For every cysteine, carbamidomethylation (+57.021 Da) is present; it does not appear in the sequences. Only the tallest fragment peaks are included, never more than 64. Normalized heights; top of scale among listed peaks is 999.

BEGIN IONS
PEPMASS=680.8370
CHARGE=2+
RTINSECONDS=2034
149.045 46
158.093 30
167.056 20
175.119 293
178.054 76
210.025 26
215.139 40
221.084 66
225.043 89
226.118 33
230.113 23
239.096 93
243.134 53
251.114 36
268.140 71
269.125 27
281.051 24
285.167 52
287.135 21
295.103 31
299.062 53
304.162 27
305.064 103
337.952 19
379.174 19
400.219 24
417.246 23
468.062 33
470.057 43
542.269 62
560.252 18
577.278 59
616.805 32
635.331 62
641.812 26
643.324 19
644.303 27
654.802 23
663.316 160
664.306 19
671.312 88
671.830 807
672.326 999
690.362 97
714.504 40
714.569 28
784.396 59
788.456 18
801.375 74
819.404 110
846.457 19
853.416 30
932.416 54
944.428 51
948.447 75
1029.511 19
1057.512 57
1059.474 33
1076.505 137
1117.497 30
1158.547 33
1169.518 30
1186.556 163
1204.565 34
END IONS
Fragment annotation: y1 +R (175.119), y2 +E (304.162), y3 +L (417.246), y4 +C (577.278), y5 +L (690.362), y6 +E (819.404), y7 +E (948.447), y8 +Q (1076.505), y9++ +R (616.805), b2 +QR (285.167), b4 +QE (542.269), b5 +E (671.312), b6 +L (784.396), b7 +C (944.428), b8 +L (1057.512), b9 +E (1186.556), y1-NH3 (158.093), y2-NH3 (287.135), y3-NH3 (400.219), y4-NH3 (560.252), y8-NH3 (1059.474), b2-NH3 (268.140), b9-NH3 (1169.518), a8 (1029.511), p-H2O++ (671.830), p-NH3++ (672.326), int EL-CO (215.139), int EL (243.134)
Candidate sequences: {"QRQEELCLER": 0.99}
Modified residues: only the fixed ones
Molecular formula: C54H93N19O20S
Precursor error: +2.2 ppm
Matched intensity: 69%
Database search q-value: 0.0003

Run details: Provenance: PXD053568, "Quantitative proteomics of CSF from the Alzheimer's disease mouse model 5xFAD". Biological source: Mus musculus. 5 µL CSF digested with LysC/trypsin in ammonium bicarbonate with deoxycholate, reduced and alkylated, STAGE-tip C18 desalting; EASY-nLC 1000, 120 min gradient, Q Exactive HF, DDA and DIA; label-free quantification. Sample conditions: material: cerebrospinal fluid. Proteins were proteolysed with trypsin. Instrument and fragmentation method: Q Exactive HF, HCD.